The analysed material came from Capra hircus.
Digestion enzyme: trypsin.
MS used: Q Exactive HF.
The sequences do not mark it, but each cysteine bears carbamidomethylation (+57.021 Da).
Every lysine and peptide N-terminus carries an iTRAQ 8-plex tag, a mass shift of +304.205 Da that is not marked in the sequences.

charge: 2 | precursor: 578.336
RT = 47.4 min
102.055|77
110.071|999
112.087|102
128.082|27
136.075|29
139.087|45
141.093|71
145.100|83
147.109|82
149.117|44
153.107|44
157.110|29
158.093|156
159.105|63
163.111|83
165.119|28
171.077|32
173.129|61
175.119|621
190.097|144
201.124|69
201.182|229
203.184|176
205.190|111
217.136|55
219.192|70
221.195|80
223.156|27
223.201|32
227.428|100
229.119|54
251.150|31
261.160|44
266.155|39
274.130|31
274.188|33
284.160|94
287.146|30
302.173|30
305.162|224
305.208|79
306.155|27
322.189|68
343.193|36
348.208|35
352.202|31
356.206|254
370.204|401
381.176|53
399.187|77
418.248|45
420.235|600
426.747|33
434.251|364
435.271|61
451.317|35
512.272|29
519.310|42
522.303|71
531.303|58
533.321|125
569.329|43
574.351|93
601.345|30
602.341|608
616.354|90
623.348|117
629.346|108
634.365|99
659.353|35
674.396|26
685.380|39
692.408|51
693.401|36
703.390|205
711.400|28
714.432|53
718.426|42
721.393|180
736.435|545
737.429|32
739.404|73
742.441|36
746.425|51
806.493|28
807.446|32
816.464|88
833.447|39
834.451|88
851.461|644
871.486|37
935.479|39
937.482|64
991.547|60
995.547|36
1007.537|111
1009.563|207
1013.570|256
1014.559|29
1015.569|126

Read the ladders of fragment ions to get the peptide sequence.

Precursor record: m/z 578.336 | charge 2+ | neutral mass 1154.657 Da.

y ions, from the C-terminus, starting at water plus a proton (19.018):
y1 175.119: +156.101 = R
y2 322.189: +147.070 = F
y3 435.271: +113.082 = L/I
y4 522.303: +87.032 = S
y5 623.348: +101.045 = T
y6 736.435: +113.087 = L/I
Delta (MH+ - last y): 419.23 = D with the terminal +304.21

b ions: N-terminus first, starting mass one proton (1.007):
b1 420.235: +419.228 = D with the terminal +304.21
b2 533.321: +113.086 = L/I
b3 634.365: +101.044 = T
b4 721.393: +87.028 = S
From the last b ion to the whole peptide (MH+, less water): 416.26 = an open gap

Record: peptide DITSLFR, matched; mass 1154.660 Da, calculated. The mass differences alone cannot distinguish L from I.

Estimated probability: 98%
Fragment ions: 112.087 is imm(R-NH3) | 157.110 is y1-H2O | 158.093 is y1-NH3 | 175.119 is y1 | 305.162 is y2-NH3 | 322.189 is y2 | 418.248 is y3-NH3 | 420.235 is b1 | 435.271 is y3 | 522.303 is y4 | 533.321 is b2 | 569.329 is prec-H2O++ | 616.354 is b3-H2O | 623.348 is y5 | 634.365 is b3 | 703.390 is b4-H2O | 718.426 is y6-H2O | 721.393 is b4 | 736.435 is y6 | 816.464 is b5-H2O